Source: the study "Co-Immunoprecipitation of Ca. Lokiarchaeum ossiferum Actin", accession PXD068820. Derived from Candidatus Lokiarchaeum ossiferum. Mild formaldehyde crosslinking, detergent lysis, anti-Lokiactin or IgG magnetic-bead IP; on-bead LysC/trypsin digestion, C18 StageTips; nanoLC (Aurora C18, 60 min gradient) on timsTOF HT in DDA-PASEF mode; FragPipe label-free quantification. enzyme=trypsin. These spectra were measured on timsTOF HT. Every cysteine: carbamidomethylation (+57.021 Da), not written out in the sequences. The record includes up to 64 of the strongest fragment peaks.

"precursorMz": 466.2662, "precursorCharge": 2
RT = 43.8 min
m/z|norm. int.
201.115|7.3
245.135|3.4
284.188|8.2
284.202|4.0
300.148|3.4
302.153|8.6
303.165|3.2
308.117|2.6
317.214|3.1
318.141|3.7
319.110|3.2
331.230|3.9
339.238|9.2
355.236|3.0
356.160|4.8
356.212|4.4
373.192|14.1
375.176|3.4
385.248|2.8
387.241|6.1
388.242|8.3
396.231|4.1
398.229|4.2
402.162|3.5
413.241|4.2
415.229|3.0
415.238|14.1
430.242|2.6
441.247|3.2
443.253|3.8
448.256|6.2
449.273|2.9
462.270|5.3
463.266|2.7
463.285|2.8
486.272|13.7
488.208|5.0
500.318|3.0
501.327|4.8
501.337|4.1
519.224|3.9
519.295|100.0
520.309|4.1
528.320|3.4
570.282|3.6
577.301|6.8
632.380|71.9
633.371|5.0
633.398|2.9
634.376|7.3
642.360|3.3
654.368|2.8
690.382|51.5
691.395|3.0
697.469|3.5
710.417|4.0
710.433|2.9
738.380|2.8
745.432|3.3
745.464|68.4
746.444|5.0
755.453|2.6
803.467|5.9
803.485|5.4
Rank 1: GELLGMIAK
Confidence: 0.95
Mass error: -3.2 ppm; Explained intensity: 50%; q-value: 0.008; Source protein: Elongation factor 2 (NEF87_001175, A0ABY6HN09); Residues: 296-304; Organism: Candidatus Lokiarchaeum; Residues whose order the peaks leave open: G1-E2, I7-K9
Annotated peaks:
y3: 331.230
y4: 462.270
y5: 519.295
y6: 632.380
y7: 745.464
b4: 413.241
int(LGM): 302.153
int(GMIA): 373.192
int(LLGM): 415.238